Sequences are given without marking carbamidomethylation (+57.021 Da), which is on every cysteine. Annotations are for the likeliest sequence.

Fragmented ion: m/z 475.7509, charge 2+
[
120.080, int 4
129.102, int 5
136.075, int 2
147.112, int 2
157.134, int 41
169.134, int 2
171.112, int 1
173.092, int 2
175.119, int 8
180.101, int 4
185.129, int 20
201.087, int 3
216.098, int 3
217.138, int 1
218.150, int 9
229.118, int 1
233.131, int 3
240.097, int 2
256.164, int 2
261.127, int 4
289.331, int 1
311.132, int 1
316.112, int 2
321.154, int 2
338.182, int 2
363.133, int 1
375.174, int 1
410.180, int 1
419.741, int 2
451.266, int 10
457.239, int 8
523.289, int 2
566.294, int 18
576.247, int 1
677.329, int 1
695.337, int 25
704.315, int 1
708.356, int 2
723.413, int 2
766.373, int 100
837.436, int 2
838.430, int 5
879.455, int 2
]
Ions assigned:
- 175.12: y1
- 338.18: y2
- 451.27: y3
- 566.29: y4
- 695.34: y5
- 766.37: y6
- 879.46: y7
- 185.13: b2
- 256.16: b3
- 321.15: y2-17
- 677.33: y5-18
- 375.17: y6-17^2
- 157.13: a2
- 173.09: internal AE-28
- 201.09: internal AE
- 229.12: internal DL
- 316.11: internal AED
- 136.08: immonium Y
Best candidate: ALAEDLYR
Probability correct: 0.99
Lower-ranked matches: -
Elemental formula: C42H67N11O14; Calculated monoisotopic mass: 949.4869 Da; Cleavages seen: 7 of 7; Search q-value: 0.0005; From protein: glutamine--fructose-6-phosphate transaminase (isomerizing) (LOC113492741, A0A7E5VD55); Species: Trichoplusia ni; Residues whose order the peaks leave open: none

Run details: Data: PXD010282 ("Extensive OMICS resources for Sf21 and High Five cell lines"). The study's record names Spodoptera frugiperda and Trichoplusia ni. Experimental condition: strain: High Five; material: cells; extract: tryptic peptides, high pH reversed-phase prefractionated; method: MaxQuant Andromeda peak list, HCD FTMS. The protease used was trypsin. Multiply charged fragments may be listed at their singly charged m/z, since the data were charge-deconvoluted.